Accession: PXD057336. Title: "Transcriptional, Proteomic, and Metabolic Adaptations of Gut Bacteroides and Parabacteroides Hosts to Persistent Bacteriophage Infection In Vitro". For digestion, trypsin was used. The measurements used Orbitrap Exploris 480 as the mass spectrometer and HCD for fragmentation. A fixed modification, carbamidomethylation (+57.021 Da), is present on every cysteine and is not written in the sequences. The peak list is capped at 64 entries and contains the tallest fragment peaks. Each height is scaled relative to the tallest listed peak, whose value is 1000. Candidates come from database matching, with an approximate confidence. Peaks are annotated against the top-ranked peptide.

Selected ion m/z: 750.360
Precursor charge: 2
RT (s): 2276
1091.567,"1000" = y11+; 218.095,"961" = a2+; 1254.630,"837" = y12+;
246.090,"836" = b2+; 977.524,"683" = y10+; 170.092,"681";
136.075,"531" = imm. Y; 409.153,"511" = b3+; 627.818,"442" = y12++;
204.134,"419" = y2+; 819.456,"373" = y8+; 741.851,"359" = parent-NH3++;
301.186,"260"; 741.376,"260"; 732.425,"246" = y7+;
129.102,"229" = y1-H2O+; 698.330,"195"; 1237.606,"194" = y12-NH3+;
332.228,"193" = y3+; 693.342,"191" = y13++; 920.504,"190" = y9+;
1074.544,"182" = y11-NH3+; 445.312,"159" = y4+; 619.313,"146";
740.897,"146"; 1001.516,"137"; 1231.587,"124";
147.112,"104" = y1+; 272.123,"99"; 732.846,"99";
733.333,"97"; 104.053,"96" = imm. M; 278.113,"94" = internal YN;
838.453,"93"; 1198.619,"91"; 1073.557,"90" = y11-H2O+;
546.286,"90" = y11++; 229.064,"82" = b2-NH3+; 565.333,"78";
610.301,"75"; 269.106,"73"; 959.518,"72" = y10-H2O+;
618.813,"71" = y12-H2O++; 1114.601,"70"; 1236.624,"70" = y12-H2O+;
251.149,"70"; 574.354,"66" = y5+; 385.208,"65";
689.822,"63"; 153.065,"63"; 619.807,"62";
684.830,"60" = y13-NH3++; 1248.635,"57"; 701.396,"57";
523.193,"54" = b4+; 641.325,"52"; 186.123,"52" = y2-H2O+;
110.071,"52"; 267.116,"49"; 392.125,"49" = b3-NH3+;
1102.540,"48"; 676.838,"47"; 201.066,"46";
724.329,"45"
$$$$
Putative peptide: NMYNGTSGTELKGK - 0.99
Modified residues: none
Chemical formula: C62H102N18O23S
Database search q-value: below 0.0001
Residues the ladder does not order: G8-T9
Likely co-fragmented peptide: EAALLYHSQGKPGK, 2+, precursor 749.90. Ions: b3+ 272.123, y3+ 301.186, b4+ 385.208, y7+ 701.396, y8+ 838.453, y9+ 1001.516, y10+ 1114.601, b11+ 1198.619